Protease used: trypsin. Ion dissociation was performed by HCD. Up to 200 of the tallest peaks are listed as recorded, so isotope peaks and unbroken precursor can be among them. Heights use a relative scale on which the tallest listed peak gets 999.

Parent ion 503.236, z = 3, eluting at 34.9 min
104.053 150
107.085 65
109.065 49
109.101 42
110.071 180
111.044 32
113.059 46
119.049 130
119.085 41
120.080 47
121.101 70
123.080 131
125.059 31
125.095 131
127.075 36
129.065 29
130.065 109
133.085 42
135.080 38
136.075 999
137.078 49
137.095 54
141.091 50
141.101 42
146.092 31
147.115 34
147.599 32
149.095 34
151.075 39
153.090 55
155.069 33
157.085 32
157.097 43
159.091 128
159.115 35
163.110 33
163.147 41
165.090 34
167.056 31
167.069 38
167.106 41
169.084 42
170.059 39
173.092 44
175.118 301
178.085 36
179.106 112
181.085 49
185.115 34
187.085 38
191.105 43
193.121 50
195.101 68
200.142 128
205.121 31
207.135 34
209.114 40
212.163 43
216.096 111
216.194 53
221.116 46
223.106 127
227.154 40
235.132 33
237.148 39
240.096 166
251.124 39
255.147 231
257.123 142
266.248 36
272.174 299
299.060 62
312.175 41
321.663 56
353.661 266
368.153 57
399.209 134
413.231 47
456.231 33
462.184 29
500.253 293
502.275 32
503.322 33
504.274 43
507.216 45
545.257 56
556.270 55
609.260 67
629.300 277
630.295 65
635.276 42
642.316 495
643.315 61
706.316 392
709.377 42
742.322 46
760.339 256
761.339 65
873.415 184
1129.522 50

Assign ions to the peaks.
175.118 is y1 | 312.175 is y2 | 399.209 is y3 | 500.253 is y4 | 629.300 is y5 | 760.339 is y6 | 873.415 is y7 | 1129.522 is y9 | 507.216 is b4 | 635.276 is b5 | 191.105 is y3-H2O(2+) | 742.322 is y6-H2O | 556.270 is y9-H2O(2+) | 223.106 is a2 | 104.053 is Imm-M | 110.071 is Imm-H | 136.075 is Imm-Y | 137.078 is Imm-Y M+1 | 761.339 is y6 M+1

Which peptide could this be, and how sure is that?
YSQQQLMETSHR
Estimated confidence: almost certain
Other candidates: -